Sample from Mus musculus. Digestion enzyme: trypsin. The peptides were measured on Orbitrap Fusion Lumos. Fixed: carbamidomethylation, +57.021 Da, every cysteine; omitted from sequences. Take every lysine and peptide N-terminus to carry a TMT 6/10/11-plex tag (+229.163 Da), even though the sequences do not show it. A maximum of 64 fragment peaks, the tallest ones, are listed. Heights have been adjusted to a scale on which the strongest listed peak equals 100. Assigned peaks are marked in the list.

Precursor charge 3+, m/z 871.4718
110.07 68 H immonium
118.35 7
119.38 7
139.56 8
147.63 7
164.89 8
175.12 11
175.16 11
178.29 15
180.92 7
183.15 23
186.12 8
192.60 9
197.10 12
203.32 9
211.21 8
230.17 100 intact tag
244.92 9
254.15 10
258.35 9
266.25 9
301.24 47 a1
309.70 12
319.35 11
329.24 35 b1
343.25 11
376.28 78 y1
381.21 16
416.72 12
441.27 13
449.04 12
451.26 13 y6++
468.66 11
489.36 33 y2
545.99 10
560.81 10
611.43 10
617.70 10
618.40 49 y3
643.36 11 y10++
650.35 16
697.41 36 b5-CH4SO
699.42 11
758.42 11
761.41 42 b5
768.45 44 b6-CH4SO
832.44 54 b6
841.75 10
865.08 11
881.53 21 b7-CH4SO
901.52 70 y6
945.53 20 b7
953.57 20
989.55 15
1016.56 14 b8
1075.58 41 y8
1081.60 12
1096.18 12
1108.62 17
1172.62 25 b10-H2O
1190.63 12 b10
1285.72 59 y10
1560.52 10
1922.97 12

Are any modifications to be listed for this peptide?
The answer is yes: oxidation on M2.

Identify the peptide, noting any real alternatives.
VM(ox)AVDALASSHPLSSPADEIK (confidence 0.99)

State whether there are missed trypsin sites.
None present.